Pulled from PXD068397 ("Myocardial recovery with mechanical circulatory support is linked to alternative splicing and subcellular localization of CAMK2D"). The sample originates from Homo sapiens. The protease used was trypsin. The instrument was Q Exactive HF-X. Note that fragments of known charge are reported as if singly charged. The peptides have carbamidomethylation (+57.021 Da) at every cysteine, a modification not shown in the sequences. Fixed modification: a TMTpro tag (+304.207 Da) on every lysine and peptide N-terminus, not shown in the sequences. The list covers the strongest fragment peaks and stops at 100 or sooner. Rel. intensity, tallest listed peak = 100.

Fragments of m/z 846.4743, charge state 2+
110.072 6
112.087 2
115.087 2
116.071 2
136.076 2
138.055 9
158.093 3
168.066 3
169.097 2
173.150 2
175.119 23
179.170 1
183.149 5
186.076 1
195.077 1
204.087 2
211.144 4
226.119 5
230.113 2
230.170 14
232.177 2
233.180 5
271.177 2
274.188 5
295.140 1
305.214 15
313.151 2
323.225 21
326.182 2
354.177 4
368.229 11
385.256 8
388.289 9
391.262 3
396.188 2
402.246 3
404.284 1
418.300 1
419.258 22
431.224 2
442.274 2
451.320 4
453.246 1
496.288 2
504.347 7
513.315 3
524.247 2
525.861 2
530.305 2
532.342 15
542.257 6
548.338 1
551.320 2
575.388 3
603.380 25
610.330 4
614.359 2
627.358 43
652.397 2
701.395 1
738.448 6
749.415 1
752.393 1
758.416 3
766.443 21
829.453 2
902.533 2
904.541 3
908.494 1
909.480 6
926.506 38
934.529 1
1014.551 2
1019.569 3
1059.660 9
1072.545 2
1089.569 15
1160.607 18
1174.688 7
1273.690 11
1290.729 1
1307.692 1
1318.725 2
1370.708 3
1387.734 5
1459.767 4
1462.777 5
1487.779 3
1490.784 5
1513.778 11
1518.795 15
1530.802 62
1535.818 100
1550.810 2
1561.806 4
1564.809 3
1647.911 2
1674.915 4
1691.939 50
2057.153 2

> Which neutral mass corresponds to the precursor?
Take the m/z, subtract 1.00728, multiply what remains by 2, and you get 1690.934 Da.

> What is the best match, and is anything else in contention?
  NLAYPAGSTQPIR | high

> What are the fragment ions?
immonium R-NH3 at 112.087, immonium Y at 136.076, y1-NH3 at 158.093, y1 at 175.119, int PAG at 226.119, y2-NH3 at 271.177, tag ion at 305.214, int PAGS at 313.151, y3-NH3 at 368.229, y3 at 385.256, a1 at 391.262, b1 at 419.258, y4-NH3 at 496.288, a2 at 504.347, y4 at 513.315, b2 at 532.342, int PAGSTQ at 542.257, a3 at 575.388, b3 at 603.380, y5 at 614.359, y6 at 701.395, a4 at 738.448, b4-NH3 at 749.415, y7 at 758.416, b4 at 766.443, y8 at 829.453, y9-H2O at 908.494, y9-NH3 at 909.480, y9 at 926.506, b6 at 934.529, y10-NH3 at 1072.545, y10 at 1089.569, y11 at 1160.607, y12 at 1273.690, b10 at 1307.692, p at 1691.939

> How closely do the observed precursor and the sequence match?
The mass error is +0.8 ppm, as the calculated m/z is 846.4736.

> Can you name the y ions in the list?
y1, y3, y4, y5, y6, y7, y8, y9, y10, y11 and y12.